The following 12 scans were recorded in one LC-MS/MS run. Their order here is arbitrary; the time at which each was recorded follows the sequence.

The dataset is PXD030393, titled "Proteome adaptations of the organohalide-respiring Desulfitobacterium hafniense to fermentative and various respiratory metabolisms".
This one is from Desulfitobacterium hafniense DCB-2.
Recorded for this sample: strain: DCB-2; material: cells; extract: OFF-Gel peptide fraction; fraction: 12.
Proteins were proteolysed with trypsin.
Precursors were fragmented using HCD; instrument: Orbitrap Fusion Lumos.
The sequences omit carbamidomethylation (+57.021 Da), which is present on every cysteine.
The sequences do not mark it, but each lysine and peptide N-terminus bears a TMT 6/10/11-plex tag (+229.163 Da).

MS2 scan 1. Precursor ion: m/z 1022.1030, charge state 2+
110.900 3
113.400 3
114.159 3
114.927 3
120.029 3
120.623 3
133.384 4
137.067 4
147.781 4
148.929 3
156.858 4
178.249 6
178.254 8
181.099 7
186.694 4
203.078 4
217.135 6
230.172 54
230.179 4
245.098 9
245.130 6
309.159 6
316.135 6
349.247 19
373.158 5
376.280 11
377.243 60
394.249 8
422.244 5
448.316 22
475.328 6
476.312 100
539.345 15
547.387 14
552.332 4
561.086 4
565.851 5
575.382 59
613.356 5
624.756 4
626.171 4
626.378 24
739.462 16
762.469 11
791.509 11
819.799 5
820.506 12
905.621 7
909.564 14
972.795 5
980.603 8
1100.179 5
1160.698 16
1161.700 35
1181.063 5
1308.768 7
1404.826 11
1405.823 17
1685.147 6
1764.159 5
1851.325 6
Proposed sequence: FVVPFPM[+15.9949]AGILSYK
Confidence in the match: high
Fragment matches:
m/z 217.135: int(PF-CO)
m/z 230.172: cleaved tag
m/z 245.098: int(PM[+15.9949])
m/z 245.130: int(PF)
m/z 316.135: int(PM[+15.9949]A)
m/z 349.247: a1
m/z 373.158: int(PM[+15.9949]AG)
m/z 376.280: y1
m/z 377.243: b1
m/z 448.316: a2
m/z 476.312: b2
m/z 539.345: y2
m/z 547.387: a3
m/z 575.382: b3
m/z 626.378: y3
m/z 739.462: y4
m/z 909.564: y6
m/z 980.603: y7
m/z 1160.698: y9-CH4SO
m/z 1404.826: y11-CH4SO
m/z 1405.823: y11-CH4SO M+1
RT (min): 121.9

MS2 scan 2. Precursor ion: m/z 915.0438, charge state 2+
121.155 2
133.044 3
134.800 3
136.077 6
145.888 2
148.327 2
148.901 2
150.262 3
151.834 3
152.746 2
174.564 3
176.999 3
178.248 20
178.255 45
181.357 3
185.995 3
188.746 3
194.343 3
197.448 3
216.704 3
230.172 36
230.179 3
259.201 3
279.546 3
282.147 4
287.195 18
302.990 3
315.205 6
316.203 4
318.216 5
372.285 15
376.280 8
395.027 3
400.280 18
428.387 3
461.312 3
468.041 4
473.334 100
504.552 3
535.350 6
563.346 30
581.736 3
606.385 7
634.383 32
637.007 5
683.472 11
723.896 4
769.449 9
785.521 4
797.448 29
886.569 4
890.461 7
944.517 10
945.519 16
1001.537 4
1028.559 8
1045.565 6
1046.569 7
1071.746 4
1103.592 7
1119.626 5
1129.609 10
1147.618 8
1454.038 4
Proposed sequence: GIYAYFTTPIPK
Confidence in the match: high
Fragment matches:
m/z 136.077: immonium Y
m/z 230.172: cleaved tag
m/z 259.201: a1
m/z 287.195: b1
m/z 372.285: a2
m/z 376.280: y1
m/z 400.280: b2
m/z 473.334: y2
m/z 535.350: a3
m/z 563.346: b3
m/z 606.385: a4
m/z 634.383: b4
m/z 683.472: y4
m/z 769.449: a5
m/z 797.448: b5
m/z 944.517: b6
m/z 1045.565: b7
m/z 1046.569: b7 M+1
RT (min): 109.9

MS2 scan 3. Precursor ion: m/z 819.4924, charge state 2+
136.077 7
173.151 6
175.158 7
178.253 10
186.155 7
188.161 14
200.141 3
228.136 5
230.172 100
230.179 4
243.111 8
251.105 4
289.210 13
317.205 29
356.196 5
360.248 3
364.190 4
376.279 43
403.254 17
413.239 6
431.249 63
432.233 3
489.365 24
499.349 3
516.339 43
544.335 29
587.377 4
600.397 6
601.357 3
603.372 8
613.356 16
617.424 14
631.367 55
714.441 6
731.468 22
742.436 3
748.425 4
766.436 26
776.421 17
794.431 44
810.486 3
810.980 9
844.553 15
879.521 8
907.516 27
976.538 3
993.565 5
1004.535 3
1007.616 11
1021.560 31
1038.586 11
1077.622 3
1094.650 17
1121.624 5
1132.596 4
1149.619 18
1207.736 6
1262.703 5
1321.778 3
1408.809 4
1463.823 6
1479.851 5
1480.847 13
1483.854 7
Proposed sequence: SNISYLNQLK
Confidence in the match: high
Fragment matches:
m/z 136.077: immonium Y
m/z 200.141: int(NI-CO)
m/z 228.136: int(NI)
m/z 230.172: cleaved tag
m/z 243.111: int(NQ)
m/z 251.105: int(SY)
m/z 289.210: a1
m/z 317.205: b1
m/z 356.196: int(LNQ)
m/z 364.190: int(ISY)
m/z 376.279: y1
m/z 403.254: a2
m/z 413.239: b2-H2O
m/z 431.249: b2
m/z 489.365: y2
m/z 516.339: a3
m/z 544.335: b3
m/z 600.397: y3-NH3
m/z 603.372: a4
m/z 613.356: b4-H2O
m/z 617.424: y3
m/z 631.367: b4
m/z 714.441: y4-NH3
m/z 731.468: y4
m/z 766.436: a5
m/z 776.421: b5-H2O
m/z 794.431: b5
m/z 810.486: parent-H2O(2+)
m/z 810.980: parent-NH3(2+)
m/z 844.553: y5
m/z 879.521: a6
m/z 907.516: b6
m/z 993.565: a7
m/z 1004.535: b7-NH3
m/z 1007.616: y6
m/z 1021.560: b7
m/z 1077.622: y7-NH3
m/z 1094.650: y7
m/z 1121.624: a8
m/z 1132.596: b8-NH3
m/z 1149.619: b8
m/z 1207.736: y8
m/z 1262.703: b9
m/z 1321.778: y9
RT (min): 87.7

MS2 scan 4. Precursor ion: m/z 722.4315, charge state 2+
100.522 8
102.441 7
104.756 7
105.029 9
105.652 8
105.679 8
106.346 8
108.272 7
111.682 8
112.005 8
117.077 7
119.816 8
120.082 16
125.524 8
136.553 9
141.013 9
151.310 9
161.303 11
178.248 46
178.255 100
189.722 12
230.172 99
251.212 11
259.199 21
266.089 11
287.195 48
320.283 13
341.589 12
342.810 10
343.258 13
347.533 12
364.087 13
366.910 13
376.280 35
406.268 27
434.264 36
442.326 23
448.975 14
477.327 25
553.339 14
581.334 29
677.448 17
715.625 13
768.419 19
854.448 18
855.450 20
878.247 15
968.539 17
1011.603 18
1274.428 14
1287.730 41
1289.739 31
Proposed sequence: GFFWSLTK
Confidence in the match: high
Fragment matches:
m/z 120.082: immonium F
m/z 230.172: cleaved tag
m/z 259.199: a1
m/z 287.195: b1
m/z 376.280: y1
m/z 406.268: a2
m/z 434.264: b2
m/z 477.327: y2
m/z 553.339: a3
m/z 581.334: b3
m/z 677.448: y4
m/z 854.448: b5
m/z 855.450: b5 M+1
RT (min): 112.6

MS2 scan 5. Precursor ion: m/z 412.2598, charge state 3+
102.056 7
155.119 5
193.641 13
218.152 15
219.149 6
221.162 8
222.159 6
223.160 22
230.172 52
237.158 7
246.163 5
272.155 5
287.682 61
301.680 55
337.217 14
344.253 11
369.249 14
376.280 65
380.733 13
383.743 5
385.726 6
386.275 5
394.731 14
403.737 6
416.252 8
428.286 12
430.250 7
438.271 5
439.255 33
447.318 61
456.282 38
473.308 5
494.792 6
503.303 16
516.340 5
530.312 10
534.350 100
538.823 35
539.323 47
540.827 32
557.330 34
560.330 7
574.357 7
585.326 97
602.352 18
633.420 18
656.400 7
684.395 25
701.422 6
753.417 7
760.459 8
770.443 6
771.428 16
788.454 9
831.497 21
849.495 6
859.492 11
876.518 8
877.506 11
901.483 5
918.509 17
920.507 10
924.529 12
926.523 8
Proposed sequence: RSEVSAK
Confidence in the match: high
Fragment matches:
m/z 102.056: immonium E
m/z 193.641: b1(2+)
m/z 230.172: cleaved tag
m/z 237.158: b2(2+)
m/z 301.680: b3(2+)
m/z 376.280: y1
m/z 385.726: b5-H2O(2+)
m/z 386.275: b1
m/z 394.731: b5(2+)
m/z 430.250: b6(2+)
m/z 447.318: y2
m/z 456.282: b2-NH3
m/z 473.308: b2
m/z 516.340: y3-H2O
m/z 534.350: y3
m/z 574.357: a3
m/z 585.326: b3-NH3
m/z 602.352: b3
m/z 633.420: y4
m/z 684.395: b4-NH3
m/z 701.422: b4
m/z 760.459: a5
m/z 770.443: b5-H2O
m/z 771.428: b5-NH3
m/z 788.454: b5
m/z 831.497: a6
m/z 849.495: y6
m/z 859.492: b6
RT (min): 44.1

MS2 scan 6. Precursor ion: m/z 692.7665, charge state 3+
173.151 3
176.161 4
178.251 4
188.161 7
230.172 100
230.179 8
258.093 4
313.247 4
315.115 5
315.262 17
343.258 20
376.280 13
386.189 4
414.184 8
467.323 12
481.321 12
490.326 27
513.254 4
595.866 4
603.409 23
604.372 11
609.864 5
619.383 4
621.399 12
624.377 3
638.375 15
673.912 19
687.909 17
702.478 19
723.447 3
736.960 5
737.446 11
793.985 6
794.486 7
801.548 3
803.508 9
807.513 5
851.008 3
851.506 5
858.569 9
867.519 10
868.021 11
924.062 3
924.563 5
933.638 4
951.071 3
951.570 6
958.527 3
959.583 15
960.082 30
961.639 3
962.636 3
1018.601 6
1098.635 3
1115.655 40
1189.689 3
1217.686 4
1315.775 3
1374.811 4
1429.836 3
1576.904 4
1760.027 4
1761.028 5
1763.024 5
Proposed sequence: IFNKPCGVVLNK
Confidence in the match: high
Fragment matches:
m/z 230.172: cleaved tag
m/z 258.093: int(PC)
m/z 315.115: int(PCG)
m/z 315.262: a1
m/z 343.258: b1
m/z 376.280: y1
m/z 414.184: int(PCGV)
m/z 481.321: b4(2+)
m/z 490.326: b2
m/z 513.254: int(PCGVV)
m/z 603.409: y3
m/z 604.372: b3
m/z 609.864: b6(2+)
m/z 619.383: int(FNK)
m/z 638.375: b7(2+)
m/z 687.909: b8(2+)
m/z 702.478: y4
m/z 736.960: y9(2+)
m/z 737.446: b9(2+)
m/z 793.985: b10(2+)
m/z 794.486: b10(2+) M+1
m/z 801.548: y5
m/z 851.008: b11(2+)
m/z 851.506: b11(2+) M+1
m/z 858.569: y6
m/z 867.519: y11(2+)
m/z 868.021: y11(2+) M+1
m/z 933.638: a4
m/z 961.639: b4
m/z 962.636: b4 M+1
m/z 1018.601: y7
m/z 1098.635: y8-NH3
m/z 1115.655: y8
m/z 1374.811: b8
RT (min): 89.3

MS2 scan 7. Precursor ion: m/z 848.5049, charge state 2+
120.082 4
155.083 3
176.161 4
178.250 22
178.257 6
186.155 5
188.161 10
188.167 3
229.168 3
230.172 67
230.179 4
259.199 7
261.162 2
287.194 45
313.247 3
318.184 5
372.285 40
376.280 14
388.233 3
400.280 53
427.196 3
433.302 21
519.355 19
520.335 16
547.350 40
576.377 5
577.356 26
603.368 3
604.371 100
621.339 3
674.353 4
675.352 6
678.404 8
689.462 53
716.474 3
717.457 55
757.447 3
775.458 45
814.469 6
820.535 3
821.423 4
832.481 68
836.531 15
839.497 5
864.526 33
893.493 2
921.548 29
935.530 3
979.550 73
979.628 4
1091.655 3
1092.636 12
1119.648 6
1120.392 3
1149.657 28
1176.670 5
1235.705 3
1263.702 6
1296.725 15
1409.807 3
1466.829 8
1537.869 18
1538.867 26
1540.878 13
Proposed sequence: GLFGIFGPTGSGK
Confidence in the match: high
Fragment matches:
m/z 120.082: immonium F
m/z 155.083: int(GP)
m/z 230.172: cleaved tag
m/z 259.199: a1
m/z 261.162: int(LF)
m/z 287.194: b1
m/z 318.184: int(LFG)
m/z 372.285: a2
m/z 376.280: y1
m/z 388.233: y6(2+)
m/z 400.280: b2
m/z 433.302: y2
m/z 519.355: a3
m/z 520.335: y3
m/z 547.350: b3
m/z 576.377: a4
m/z 577.356: y4
m/z 604.371: b4
m/z 678.404: y5
m/z 689.462: a5
m/z 717.457: b5
m/z 757.447: y6-H2O
m/z 775.458: y6
m/z 814.469: y7-H2O
m/z 832.481: y7
m/z 836.531: a6
m/z 839.497: parent-H2O(2+)
m/z 864.526: b6
m/z 921.548: b7
m/z 979.550: y8
m/z 1091.655: a9
m/z 1092.636: y9
m/z 1119.648: b9
m/z 1149.657: y10
m/z 1176.670: b10
m/z 1235.705: a11
m/z 1263.702: b11
m/z 1296.725: y11
m/z 1409.807: y12
RT (min): 112.0

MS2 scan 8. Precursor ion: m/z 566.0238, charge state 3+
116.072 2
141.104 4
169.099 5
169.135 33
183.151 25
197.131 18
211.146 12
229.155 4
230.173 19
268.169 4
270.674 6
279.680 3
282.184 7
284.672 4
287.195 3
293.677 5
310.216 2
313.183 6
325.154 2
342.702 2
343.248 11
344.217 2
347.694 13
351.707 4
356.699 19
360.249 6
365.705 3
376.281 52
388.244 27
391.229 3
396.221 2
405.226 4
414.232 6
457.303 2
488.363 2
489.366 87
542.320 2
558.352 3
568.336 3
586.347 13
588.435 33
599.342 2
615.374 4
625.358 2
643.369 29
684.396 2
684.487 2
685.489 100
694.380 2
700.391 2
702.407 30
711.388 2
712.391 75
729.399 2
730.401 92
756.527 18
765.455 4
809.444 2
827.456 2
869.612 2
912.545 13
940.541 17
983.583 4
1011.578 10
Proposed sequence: GTPTGSPIAPVIK
Confidence in the match: high
Fragment matches:
m/z 141.104: int(AP-CO)
m/z 169.099: int(AP)
m/z 169.135: int(PV-CO)
m/z 183.151: int(PI-CO)
m/z 197.131: int(PV)
m/z 211.146: int(PI)
m/z 230.173: cleaved tag
m/z 268.169: int(APV)
m/z 282.184: int(PIA)
m/z 287.195: b1
m/z 310.216: int(PVI)
m/z 343.248: y4(2+)
m/z 360.249: a2
m/z 376.281: y1
m/z 388.244: b2
m/z 457.303: a3
m/z 489.366: y2
m/z 558.352: a4
m/z 568.336: b4-H2O
m/z 586.347: b4
m/z 588.435: y3
m/z 615.374: a5
m/z 625.358: b5-H2O
m/z 643.369: b5
m/z 685.489: y4
m/z 702.407: a6
m/z 712.391: b6-H2O
m/z 730.401: b6
m/z 756.527: y5
m/z 809.444: b7-H2O
m/z 827.456: b7
m/z 869.612: y6
m/z 912.545: a8
m/z 940.541: b8
m/z 983.583: a9
m/z 1011.578: b9
RT (min): 86.1

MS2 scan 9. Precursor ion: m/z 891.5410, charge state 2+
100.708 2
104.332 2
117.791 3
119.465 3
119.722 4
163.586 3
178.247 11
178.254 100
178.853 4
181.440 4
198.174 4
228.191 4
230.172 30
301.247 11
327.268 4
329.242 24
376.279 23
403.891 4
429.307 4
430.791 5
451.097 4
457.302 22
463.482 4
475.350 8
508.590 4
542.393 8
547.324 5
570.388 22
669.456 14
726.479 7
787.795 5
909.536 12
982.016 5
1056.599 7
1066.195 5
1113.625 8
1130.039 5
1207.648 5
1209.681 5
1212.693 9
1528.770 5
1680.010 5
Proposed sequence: VQLVGFGTFEVK
Confidence in the match: high
Fragment matches:
m/z 230.172: cleaved tag
m/z 301.247: a1
m/z 329.242: b1
m/z 376.279: y1
m/z 429.307: a2
m/z 457.302: b2
m/z 475.350: y2
m/z 542.393: a3
m/z 570.388: b3
m/z 669.456: b4
m/z 726.479: b5
m/z 909.536: y6
m/z 1056.599: y7
m/z 1113.625: y8
m/z 1212.693: y9
RT (min): 112.5

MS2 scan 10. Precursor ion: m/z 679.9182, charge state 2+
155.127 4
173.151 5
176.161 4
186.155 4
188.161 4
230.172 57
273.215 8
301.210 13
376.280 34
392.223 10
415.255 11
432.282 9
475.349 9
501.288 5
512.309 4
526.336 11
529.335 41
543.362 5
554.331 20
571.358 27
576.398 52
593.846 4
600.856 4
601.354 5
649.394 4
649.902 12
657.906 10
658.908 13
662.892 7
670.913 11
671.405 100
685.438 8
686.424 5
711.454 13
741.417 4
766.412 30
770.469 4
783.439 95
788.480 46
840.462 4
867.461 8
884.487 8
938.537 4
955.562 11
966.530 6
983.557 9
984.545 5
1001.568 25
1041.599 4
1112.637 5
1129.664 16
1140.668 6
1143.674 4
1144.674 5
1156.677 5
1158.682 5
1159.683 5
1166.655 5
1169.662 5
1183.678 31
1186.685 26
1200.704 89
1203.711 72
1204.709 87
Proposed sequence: ANRPDTVK
Confidence in the match: high
Fragment matches:
m/z 230.172: cleaved tag
m/z 273.215: a1
m/z 301.210: b1
m/z 376.280: y1
m/z 392.223: b5(2+)
m/z 415.255: b2
m/z 475.349: y2
m/z 543.362: a3
m/z 554.331: b3-NH3
m/z 571.358: b3
m/z 576.398: y3
m/z 670.913: parent-H2O(2+)
m/z 671.405: parent-NH3(2+)
m/z 766.412: b5-NH3
m/z 770.469: y5-H2O
m/z 783.439: b5
m/z 788.480: y5
m/z 867.461: b6-NH3
m/z 884.487: b6
m/z 955.562: a7
m/z 966.530: b7-NH3
m/z 983.557: b7
m/z 1041.599: y7-NH3
RT (min): 47.5

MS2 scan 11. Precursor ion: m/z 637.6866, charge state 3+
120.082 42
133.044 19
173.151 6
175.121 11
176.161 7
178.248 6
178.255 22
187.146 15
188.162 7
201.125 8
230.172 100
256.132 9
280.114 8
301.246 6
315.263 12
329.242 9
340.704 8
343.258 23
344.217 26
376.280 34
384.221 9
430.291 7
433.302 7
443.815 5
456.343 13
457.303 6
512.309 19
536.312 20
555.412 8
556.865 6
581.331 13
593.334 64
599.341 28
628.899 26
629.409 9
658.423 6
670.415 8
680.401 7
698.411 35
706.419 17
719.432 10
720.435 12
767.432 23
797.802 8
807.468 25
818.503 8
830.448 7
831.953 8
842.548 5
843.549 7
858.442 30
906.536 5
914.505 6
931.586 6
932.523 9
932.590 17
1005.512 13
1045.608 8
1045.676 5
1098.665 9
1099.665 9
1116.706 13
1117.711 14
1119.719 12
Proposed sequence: NPASVCFVTLGCK
Confidence in the match: high
Fragment matches:
m/z 120.082: immonium F
m/z 133.044: immonium C(cam)
m/z 230.172: cleaved tag
m/z 256.132: int(PAS)
m/z 344.217: b1
m/z 376.280: y1
m/z 512.309: b3
m/z 536.312: y2
m/z 581.331: b4-H2O
m/z 593.334: y3
m/z 599.341: b4
m/z 670.415: a5
m/z 680.401: b5-H2O
m/z 698.411: b5
m/z 706.419: y4
m/z 807.468: y5
m/z 830.448: a6
m/z 858.442: b6
m/z 906.536: y6
m/z 1005.512: b7
RT (min): 94.8

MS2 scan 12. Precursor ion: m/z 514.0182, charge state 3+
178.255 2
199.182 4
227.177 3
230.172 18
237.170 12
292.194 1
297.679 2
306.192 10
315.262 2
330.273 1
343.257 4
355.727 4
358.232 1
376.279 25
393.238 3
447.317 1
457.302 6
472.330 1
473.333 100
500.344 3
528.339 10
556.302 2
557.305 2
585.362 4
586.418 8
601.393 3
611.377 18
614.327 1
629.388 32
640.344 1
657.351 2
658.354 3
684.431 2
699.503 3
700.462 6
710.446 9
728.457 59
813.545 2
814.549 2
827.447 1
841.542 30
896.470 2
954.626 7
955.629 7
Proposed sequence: LNATVILLPK
Confidence in the match: high
Fragment matches:
m/z 199.182: int(IL-CO)
m/z 227.177: int(IL)
m/z 230.172: cleaved tag
m/z 237.170: y2(2+)
m/z 315.262: a1
m/z 343.257: b1
m/z 376.279: y1
m/z 457.302: b2
m/z 473.333: y2
m/z 500.344: a3
m/z 528.339: b3
m/z 586.418: y3
m/z 601.393: a4
m/z 611.377: b4-H2O
m/z 629.388: b4
m/z 699.503: y4
m/z 700.462: a5
m/z 710.446: b5-H2O
m/z 728.457: b5
m/z 813.545: a6
m/z 841.542: b6
m/z 954.626: b7
m/z 955.629: b7 M+1
RT (min): 108.8